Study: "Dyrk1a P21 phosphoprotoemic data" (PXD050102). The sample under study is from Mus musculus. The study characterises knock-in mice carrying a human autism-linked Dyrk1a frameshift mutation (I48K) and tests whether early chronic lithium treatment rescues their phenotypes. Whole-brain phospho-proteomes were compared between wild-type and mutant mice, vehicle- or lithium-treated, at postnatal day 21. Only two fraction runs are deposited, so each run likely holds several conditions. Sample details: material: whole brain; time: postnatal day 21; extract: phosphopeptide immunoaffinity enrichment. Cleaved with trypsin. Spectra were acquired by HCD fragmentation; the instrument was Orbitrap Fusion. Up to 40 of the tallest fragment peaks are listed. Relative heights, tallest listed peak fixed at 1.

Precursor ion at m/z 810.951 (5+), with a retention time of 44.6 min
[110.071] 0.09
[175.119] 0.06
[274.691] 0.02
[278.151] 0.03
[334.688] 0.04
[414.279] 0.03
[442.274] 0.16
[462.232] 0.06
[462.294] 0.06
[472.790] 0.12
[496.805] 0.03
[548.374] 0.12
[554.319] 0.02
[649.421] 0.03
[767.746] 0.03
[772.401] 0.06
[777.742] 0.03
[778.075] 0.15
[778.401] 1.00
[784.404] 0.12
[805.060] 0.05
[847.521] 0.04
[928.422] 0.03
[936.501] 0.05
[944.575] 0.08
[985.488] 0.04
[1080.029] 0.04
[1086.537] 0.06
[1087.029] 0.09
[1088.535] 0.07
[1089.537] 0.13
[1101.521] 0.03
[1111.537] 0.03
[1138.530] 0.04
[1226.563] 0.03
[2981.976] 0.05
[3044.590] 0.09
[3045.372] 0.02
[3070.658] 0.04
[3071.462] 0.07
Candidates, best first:
  (tmtpro)-HPEEGS(ph)PM(ox)S(ph)DGNPEHPSGQSHGPPT(ph)PPTTPK(tmtpro), probability 0.40
  (tmtpro)-HPEEGS(ph)PM(ox)S(ph)DGNPEHPSGQS(ph)HGPPTPPTTPK(tmtpro), probability 0.25
  (tmtpro)-HPEEGS(ph)PM(ox)S(ph)DGNPEHPS(ph)GQSHGPPTPPTTPK(tmtpro), probability 0.20
  something unlisted, probability 0.15
Protein: Transcription factor SOX-10 (Sox10, Q04888) | Protein positions: 216-246 | Protein's organism: Mus musculus | Neutral mass: 4049.719 Da
Ions assigned for the leading candidate:
mz,ion
548.374,y2
274.691,y2^2
649.421,y3
847.521,y5
944.575,y6
472.790,y6^2
985.488,y16^2
442.274,b1
334.688,b3^2
936.501,y16-H3PO4^2
462.232,b6-H3PO4^2
414.279,a1
110.071,imm H